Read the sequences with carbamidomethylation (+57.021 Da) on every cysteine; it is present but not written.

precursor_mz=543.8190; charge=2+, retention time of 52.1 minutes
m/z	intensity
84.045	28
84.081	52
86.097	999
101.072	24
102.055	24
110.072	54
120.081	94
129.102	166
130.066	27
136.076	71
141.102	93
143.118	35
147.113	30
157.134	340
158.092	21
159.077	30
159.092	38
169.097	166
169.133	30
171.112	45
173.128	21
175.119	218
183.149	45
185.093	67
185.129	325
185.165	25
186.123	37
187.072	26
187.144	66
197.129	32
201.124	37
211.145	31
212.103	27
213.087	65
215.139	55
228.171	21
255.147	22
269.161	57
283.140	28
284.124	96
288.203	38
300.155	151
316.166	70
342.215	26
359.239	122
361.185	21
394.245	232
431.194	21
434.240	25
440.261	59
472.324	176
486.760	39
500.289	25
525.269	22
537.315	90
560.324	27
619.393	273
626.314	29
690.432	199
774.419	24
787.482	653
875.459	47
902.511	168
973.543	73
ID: LADPAFIALR
Probability: 99%
Formula: C51H83N13O13
Calculated monoisotopic mass: 1085.6233 Da
Precursor mass error: +0.1 ppm
Intensity explained: 76%
Cleavages seen: 9 of 9
Precursor neutral mass: 1085.623 Da
Order taken from the database: none
Marked peaks:
84.045	28	?
84.081	52	?
86.097	999	Imm-L/I
101.072	24	?
102.055	24	?
110.072	54	?
120.081	94	Imm-F
129.102	166	?
130.066	27	?
136.076	71	?
141.102	93	int(PA-28)
143.118	35	?
147.113	30	?
157.134	340	a2
158.092	21	y1-17
159.077	30	int(AD-28)
159.092	38	?
169.097	166	int(PA)
169.133	30	?
171.112	45	?
173.128	21	?
175.119	218	y1
183.149	45	?
185.093	67	int(DP-28)
185.129	325	b2
185.165	25	?
186.123	37	?
187.072	26	int(AD)
187.144	66	?
197.129	32	?
201.124	37	?
211.145	31	?
212.103	27	?
213.087	65	int(DP)
215.139	55	?
228.171	21	?
255.147	22	?
269.161	57	?
283.140	28	?
284.124	96	int(ADP)
288.203	38	y2
300.155	151	b3
316.166	70	int(PAF)
342.215	26	y3-17
359.239	122	y3
361.185	21	?
394.245	232	y7^2
431.194	21	int(DPAF)
434.240	25	?
440.261	59	?
472.324	176	y4
486.760	39	?
500.289	25	int(PAFIA)
525.269	22	?
537.315	90	?
560.324	27	?
619.393	273	y5
626.314	29	?
690.432	199	y6
774.419	24	?
787.482	653	y7
875.459	47	?
902.511	168	y8
973.543	73	y9

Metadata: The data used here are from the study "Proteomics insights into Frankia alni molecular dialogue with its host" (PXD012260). Organism: Frankia alni ACN14a. Sample details: strain: ACN14a. The digest was prepared with trypsin. Source instrument: Q Exactive.